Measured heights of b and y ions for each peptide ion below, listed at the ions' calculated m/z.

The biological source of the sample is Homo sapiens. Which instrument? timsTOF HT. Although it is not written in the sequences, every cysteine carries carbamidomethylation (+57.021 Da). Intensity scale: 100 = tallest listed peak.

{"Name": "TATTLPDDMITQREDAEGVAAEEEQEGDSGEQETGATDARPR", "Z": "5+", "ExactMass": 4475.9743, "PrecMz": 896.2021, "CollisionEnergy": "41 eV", "mz": [250.159, 274.140, 428.273, 488.271, 665.821, 694.332, 700.351, 737.848, 795.361, 823.872, 888.393, 1016.944, 1081.465, 1181.505, 1217.023], "intensity": [88.2, 43.2, 98.2, 34.9, 61.5, 100.0, 32.5, 64.5, 99.4, 42.0, 37.9, 24.9, 45.6, 45.6, 43.2], "ion": ["y4²⁺", "b3", "y3", "b5", "y12²⁺", "y13²⁺", "b7", "y14²⁺", "y15²⁺", "y16²⁺", "y17²⁺", "y19²⁺", "y20²⁺", "y22²⁺", "y23²⁺"]}

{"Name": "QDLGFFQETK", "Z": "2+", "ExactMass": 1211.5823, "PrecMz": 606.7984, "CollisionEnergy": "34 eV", "mz": [244.093, 248.160, 414.198, 505.262, 652.330, 799.398, 856.420, 969.504, 1084.531], "intensity": [100.0, 87.7, 73.2, 44.9, 50.0, 47.8, 51.5, 21.0, 28.3], "ion": ["b2", "y2", "b4", "y4", "y5", "y6", "y7", "y8", "y9"]}

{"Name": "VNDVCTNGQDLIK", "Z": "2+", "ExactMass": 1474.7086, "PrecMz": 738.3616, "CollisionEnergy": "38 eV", "mz": [329.146, 588.245, 673.388, 787.431, 888.479, 988.415, 1048.509, 1147.578, 1376.647], "intensity": [32.3, 76.0, 100.0, 62.5, 40.6, 34.4, 71.9, 62.5, 44.8], "ion": ["b3", "b5", "y6", "y7", "y8", "b9", "y9", "y10", "y12"]}

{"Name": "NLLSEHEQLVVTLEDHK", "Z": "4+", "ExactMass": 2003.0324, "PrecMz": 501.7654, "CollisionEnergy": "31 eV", "mz": [284.172, 341.218, 399.199, 528.241, 641.325, 724.381, 742.373, 823.394, 841.441, 940.510, 1064.537], "intensity": [39.8, 100.0, 25.2, 56.9, 26.8, 38.2, 40.6, 59.3, 91.1, 56.1, 38.2], "ion": ["y2", "b3", "y3", "y4", "y5", "y12²⁺", "y6", "b7", "y7", "y8", "b9"]}

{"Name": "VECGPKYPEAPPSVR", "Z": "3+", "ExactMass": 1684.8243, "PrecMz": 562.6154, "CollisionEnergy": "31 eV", "mz": [278.166, 458.272, 530.742, 555.325, 614.787, 626.362, 649.349, 729.364, 755.405, 756.364, 834.381, 852.457, 1060.477, 1131.514], "intensity": [56.8, 63.6, 73.9, 61.9, 85.8, 47.2, 40.3, 63.6, 100.0, 62.5, 35.2, 29.5, 28.4, 28.4], "ion": ["y5²⁺", "y4", "b9²⁺", "y5", "b11²⁺", "y6", "y12²⁺", "y13²⁺", "y7", "b14²⁺", "b7", "y8", "b9", "b10"]}

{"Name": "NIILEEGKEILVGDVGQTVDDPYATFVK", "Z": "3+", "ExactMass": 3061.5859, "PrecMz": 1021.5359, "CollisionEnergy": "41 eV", "mz": [393.250, 494.297, 513.777, 565.334, 583.345, 626.861, 628.314, 676.395, 692.343, 704.906, 720.854, 762.419, 770.388, 811.954, 825.451, 840.464, 905.947, 940.477, 955.017, 962.489, 1055.504, 1139.631, 1154.573, 1252.715, 1351.783, 1440.701], "intensity": [23.1, 25.0, 43.5, 18.1, 17.6, 59.3, 69.4, 51.4, 16.7, 100.0, 33.8, 64.8, 57.4, 31.0, 31.0, 20.8, 36.6, 22.7, 36.1, 40.7, 27.8, 22.2, 32.9, 12.5, 19.4, 17.6], "ion": ["y3", "y4", "b9²⁺", "y5", "b5", "b11²⁺", "y11²⁺", "b12²⁺", "y12²⁺", "b13²⁺", "y13²⁺", "b14²⁺", "y14²⁺", "b15²⁺", "y7", "b16²⁺", "y17²⁺", "y8", "b18²⁺", "y18²⁺", "y9", "b10", "y10", "b11", "b12", "y13"]}